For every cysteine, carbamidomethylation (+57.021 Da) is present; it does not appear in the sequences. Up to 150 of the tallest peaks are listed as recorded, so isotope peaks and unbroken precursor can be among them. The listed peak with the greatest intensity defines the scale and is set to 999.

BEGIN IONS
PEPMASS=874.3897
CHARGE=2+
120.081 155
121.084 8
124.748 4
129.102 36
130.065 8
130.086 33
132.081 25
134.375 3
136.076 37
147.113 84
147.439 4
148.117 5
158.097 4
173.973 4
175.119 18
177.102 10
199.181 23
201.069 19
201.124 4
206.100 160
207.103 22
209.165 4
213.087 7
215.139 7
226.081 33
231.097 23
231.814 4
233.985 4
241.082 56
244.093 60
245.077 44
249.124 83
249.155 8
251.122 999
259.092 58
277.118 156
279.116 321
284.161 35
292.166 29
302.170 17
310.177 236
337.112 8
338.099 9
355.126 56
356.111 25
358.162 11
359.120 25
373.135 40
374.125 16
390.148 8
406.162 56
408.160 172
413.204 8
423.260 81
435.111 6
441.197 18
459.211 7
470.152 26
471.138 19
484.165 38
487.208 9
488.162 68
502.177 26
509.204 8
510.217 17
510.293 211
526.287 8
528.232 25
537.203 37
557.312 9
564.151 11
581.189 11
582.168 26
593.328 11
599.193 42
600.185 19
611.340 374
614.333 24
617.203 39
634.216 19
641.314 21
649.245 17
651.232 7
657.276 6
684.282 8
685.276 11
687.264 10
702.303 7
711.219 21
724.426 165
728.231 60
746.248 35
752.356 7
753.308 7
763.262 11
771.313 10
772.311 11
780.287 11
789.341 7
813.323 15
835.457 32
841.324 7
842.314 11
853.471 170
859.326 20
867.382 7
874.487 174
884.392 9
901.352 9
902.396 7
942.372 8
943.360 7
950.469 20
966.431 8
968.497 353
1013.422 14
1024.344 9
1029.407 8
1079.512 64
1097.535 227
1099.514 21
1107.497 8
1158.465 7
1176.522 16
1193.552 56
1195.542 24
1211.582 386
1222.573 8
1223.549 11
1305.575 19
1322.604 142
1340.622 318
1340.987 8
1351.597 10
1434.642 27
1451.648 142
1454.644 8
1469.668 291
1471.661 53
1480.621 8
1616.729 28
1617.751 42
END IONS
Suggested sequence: MFEENEDEITSLYK (99%)
PTMs: none
Chemical formula: C76H114N16O29S
Calculated monoisotopic mass: 1746.7658 Da
Precursor error: -0.6 ppm
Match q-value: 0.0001
Neutral mass: 1746.765 Da
Fragment ions:
120.081 F immonium
121.084 F immonium iso1
129.102 y(1)-H2O
130.086 y(1)-NH3
136.076 Y immonium
147.113 y(1)
148.117 y(1) iso1
201.124 internal-SL
215.139 internal-IT
226.081 internal-EN-H2O
231.097 internal-EE-CO
241.082 internal-EE-H2O
244.093 internal-EN
245.077 internal-ED
249.124 internal-FE-CO
251.122 a(2)
259.092 internal-EE
277.118 internal-FE
279.116 b(2)
284.161 internal-ITS-H2O
292.166 y(2)-H2O
302.170 internal-ITS
310.177 y(2)
355.126 internal-EEN-H2O
358.162 internal-DEI
359.120 internal-NED
373.135 internal-EEN
390.148 b(3)-H2O
406.162 internal-FEE
408.160 b(3)
423.260 y(3)
459.211 internal-DEIT
487.208 internal-EDEI
488.162 internal-ENED
502.177 internal-EENE
509.204 a(4)
510.293 y(4)
537.203 b(4)
593.328 y(5)-H2O
611.340 y(5)
634.216 b(5)-NH3
724.426 y(6)
763.262 b(6)-NH3
780.287 b(6)
835.457 y(7)-H2O
853.471 y(7)
968.497 y(8)
1097.535 y(9)
1211.582 y(10)
1322.604 y(11)-H2O
1340.622 y(11)
1451.648 y(12)-H2O
1469.668 y(12)
1616.729 y(13)

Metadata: The study's record names Spodoptera frugiperda and Trichoplusia ni. The digesting enzyme was trypsin. Note that fragments of known charge are reported as if singly charged.